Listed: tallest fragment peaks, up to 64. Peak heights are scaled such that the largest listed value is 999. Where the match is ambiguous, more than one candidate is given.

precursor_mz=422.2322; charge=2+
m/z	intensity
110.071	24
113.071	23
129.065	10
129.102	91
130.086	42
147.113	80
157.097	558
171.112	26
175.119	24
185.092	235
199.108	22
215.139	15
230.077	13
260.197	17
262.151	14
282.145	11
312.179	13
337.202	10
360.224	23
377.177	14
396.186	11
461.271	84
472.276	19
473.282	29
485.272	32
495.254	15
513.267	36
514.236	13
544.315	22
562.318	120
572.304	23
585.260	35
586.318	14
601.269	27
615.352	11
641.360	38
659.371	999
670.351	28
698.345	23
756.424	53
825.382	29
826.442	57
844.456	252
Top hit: (+26)-SAPTTGGVK
How sure: 0.35
Identified fragments:
110.071	24	none
113.071	23	none
129.065	10	none
129.102	91	y(1)-H2O
130.086	42	y(1)-NH3
147.113	80	y(1)
157.097	558	a(2)
171.112	26	internal PT-CO
175.119	24	none
185.092	235	b(2)
199.108	22	internal PT
215.139	15	none
230.077	13	none
260.197	17	none
262.151	14	none
282.145	11	b(3)
312.179	13	none
337.202	10	none
360.224	23	y(4)
377.177	14	none
396.186	11	none
461.271	84	y(5)
472.276	19	none
473.282	29	none
485.272	32	none
495.254	15	none
513.267	36	internal PTTGGV
514.236	13	none
544.315	22	none
562.318	120	y(6)
572.304	23	none
585.260	35	none
586.318	14	none
601.269	27	none
615.352	11	none
641.360	38	y(7)-H2O
659.371	999	y(7)
670.351	28	none
698.345	23	none
756.424	53	none
825.382	29	none
826.442	57	none
844.456	252	none

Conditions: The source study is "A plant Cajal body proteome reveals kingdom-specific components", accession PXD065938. organism=Nicotiana benthamiana. Sample details: material: leaf nuclear fractions and isolated Cajal bodies; extract: fluorescence-activated sorted nuclei and particles, crosslink reversed; method: label-free, Orbitrap Exploris 480, top20 HCD; pooled peak list. Enzyme used for proteolysis: trypsin. Note that fragments of known charge are reported as if singly charged.